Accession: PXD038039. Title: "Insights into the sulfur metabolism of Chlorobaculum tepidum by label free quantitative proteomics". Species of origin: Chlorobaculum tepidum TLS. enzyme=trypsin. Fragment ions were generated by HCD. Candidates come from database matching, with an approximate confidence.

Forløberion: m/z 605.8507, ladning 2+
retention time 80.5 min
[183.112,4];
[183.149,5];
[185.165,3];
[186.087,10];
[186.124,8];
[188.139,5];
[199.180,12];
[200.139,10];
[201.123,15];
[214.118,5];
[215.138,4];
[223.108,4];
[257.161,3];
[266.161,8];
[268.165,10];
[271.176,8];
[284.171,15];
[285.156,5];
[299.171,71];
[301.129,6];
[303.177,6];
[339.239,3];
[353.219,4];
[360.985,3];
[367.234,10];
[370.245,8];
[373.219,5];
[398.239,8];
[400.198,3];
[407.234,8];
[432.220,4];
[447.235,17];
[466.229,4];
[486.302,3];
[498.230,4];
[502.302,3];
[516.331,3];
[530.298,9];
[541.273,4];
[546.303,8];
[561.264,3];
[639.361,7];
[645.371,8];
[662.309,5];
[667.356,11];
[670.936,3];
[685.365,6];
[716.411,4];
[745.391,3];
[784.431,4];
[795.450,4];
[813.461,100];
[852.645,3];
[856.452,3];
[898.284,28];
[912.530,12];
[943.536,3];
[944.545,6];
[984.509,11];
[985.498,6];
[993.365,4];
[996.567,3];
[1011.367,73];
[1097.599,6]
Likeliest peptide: LGQVPAVVYHK, confident
Modified residues: none
Elemental formula: C57H91N15O14
Mass error: -0.1 ppm
Matched intensity: 53%
Bond coverage: 8 of 10
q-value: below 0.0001
Organism: Chlorobaculum tepidum
Measured neutral mass: 1209.687 Da
Order not fixed by the main ion series: G2-Q3, H10-K11
Ion assignments:
[183.112,4] <?>;
[183.149,5] <?>;
[185.165,3] <?>;
[186.087,10] <internal GQ>;
[186.124,8] <?>;
[188.139,5] <?>;
[199.180,12] <?>;
[200.139,10] <?>;
[201.123,15] <?>;
[214.118,5] <?>;
[215.138,4] <?>;
[223.108,4] <?>;
[257.161,3] <?>;
[266.161,8] <y2-H2O>;
[268.165,10] <internal VPA>;
[271.176,8] <a3>;
[284.171,15] <y2>;
[285.156,5] <internal GQV>;
[299.171,71] <b3>;
[301.129,6] <internal YH>;
[303.177,6] <?>;
[339.239,3] <?>;
[353.219,4] <?>;
[360.985,3] <?>;
[367.234,10] <internal VPAV>;
[370.245,8] <a4>;
[373.219,5] <?>;
[398.239,8] <b4>;
[400.198,3] <internal VYH>;
[407.234,8] <y7^2+>;
[432.220,4] <?>;
[447.235,17] <y3>;
[466.229,4] <?>;
[486.302,3] <?>;
[498.230,4] <?>;
[502.302,3] <?>;
[516.331,3] <?>;
[530.298,9] <internal PAVVY>;
[541.273,4] <?>;
[546.303,8] <y4>;
[561.264,3] <?>;
[639.361,7] <?>;
[645.371,8] <y5>;
[662.309,5] <?>;
[667.356,11] <internal PAVVYH>;
[670.936,3] <?>;
[685.365,6] <?>;
[716.411,4] <y6>;
[745.391,3] <?>;
[784.431,4] <?>;
[795.450,4] <?>;
[813.461,100] <y7>;
[852.645,3] <?>;
[856.452,3] <?>;
[898.284,28] <?>;
[912.530,12] <y8>;
[943.536,3] <?>;
[944.545,6] <?>;
[984.509,11] <?>;
[985.498,6] <?>;
[993.365,4] <?>;
[996.567,3] <?>;
[1011.367,73] <?>;
[1097.599,6] <y10>